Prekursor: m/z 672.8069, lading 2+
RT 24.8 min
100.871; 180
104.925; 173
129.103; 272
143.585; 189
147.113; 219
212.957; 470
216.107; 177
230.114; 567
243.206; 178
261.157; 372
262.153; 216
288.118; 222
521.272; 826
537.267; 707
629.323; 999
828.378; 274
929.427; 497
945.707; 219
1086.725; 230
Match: ADTQTYQP[Oxidation]YNK (70%)
Explained peaks:
mz,ion
129.103,y1-H2O
147.113,y1
261.157,y2
288.118,b3
537.267,y4
828.378,y6
929.427,y7

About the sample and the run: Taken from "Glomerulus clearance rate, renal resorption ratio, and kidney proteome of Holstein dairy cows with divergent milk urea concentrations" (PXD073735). The sample is from Bos taurus. Sample conditions: strain: German Holstein; material: kidney cortex and medulla; medium: total mixed ration, 15% crude protein. The enzyme used for digestion was trypsin. The spectra were recorded on Q Exactive HF.